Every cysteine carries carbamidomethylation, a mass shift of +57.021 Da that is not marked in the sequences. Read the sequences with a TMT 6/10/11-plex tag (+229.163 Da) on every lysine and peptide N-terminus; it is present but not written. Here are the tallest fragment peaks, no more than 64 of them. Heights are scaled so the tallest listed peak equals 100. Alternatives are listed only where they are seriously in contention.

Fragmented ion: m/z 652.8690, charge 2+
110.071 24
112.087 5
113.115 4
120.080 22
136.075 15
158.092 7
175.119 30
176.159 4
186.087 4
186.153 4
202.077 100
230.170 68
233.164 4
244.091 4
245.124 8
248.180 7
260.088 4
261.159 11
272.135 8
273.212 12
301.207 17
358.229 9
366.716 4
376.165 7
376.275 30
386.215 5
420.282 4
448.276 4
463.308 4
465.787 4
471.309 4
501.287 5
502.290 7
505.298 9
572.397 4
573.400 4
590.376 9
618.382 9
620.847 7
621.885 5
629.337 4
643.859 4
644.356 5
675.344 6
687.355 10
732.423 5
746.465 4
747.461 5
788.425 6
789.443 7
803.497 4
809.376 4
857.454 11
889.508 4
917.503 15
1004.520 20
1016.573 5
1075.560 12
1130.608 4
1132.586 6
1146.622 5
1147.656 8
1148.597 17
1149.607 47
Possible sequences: {"AFGIGGGQVNR": "very high"}
Molecular formula: C54[13C]4H94N17[15N]O16
Precursor mass error: +2.7 ppm
Bond coverage: 9 of 10
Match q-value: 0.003
Neutral mass: 1303.723 Da
Termini: one end was not made by the enzyme
Order taken from the database: none
Peaks accounted for: 175.119 is y1 +R; 687.355 is y7; 857.454 is y9 +GI; 1004.520 is y10 +F; 301.207 is b1 +A; 448.276 is b2 +F; 505.298 is b3 +G; 618.382 is b4 +I; 732.423 is b6 +GG; 789.443 is b7 +G; 917.503 is b8 +Q; 1016.573 is b9 +V; 1130.608 is b10 +N; 158.092 is y1-NH3; 272.135 is y2-NH3; 273.212 is a1; 420.282 is a2; 889.508 is a8; 643.859 is precursor-H2O^2+; 644.356 is precursor-NH3^2+; 112.087 is immonium R-NH3; 120.080 is immonium F; 230.170 is intact tag

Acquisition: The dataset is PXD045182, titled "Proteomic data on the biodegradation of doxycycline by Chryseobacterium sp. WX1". The analysed material came from Chryseobacterium sp. P567. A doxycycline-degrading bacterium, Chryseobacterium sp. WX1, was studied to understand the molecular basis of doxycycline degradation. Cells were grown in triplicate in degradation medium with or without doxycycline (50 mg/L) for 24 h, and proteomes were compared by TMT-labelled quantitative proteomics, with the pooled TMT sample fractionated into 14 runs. Sample details: strain: WX1; material: cells; time: 24 h; medium: doxycycline degradation medium. Digestion protease: trypsin. Fragmentation: HCD; instrument: Orbitrap Exploris 480.